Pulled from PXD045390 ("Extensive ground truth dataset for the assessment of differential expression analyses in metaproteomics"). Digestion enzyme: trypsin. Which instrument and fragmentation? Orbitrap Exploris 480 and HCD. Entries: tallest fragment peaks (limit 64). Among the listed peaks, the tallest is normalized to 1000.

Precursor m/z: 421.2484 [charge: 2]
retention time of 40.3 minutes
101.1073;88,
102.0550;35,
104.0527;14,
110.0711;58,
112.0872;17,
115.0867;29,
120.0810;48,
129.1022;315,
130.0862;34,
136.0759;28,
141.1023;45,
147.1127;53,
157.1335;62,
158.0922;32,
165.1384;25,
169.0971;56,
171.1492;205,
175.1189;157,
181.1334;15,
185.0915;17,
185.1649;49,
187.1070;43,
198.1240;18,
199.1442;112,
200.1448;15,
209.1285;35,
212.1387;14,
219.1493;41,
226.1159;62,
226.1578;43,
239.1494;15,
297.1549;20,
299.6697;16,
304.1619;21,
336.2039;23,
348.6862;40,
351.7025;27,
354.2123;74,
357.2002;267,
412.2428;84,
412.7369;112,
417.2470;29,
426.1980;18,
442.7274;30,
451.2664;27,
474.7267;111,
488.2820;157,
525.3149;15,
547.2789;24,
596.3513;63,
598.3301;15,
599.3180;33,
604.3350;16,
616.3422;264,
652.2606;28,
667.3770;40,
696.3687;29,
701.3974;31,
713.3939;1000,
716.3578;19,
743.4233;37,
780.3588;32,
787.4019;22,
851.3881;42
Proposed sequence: KPQALER [confident, 99%]
Formula: C36H64N12O11 | Monoisotopic mass: 840.4818 Da | Precursor mass error: +0.6 ppm | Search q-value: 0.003 | Residues whose order the peaks leave open: none
Marked peaks: [(101.1073, "a1"), (102.0550, "immonium E"), (112.0872, "immonium R-17"), (158.0922, "y1-17"), (175.1189, "y1"), (209.1285, "b2-17"), (226.1578, "b2"), (297.1549, "internal-PQA"), (299.6697, "y5-18^2"), (304.1619, "y2"), (336.2039, "b3-18"), (348.6862, "y6-17^2"), (354.2123, "b3"), (357.2002, "y6^2"), (412.2428, "parent-18^2"), (412.7369, "parent-17^2"), (417.2470, "y3"), (488.2820, "y4"), (598.3301, "y5-18"), (599.3180, "y5-17"), (616.3422, "y5"), (667.3770, "b6"), (696.3687, "y6-17"), (713.3939, "y6")]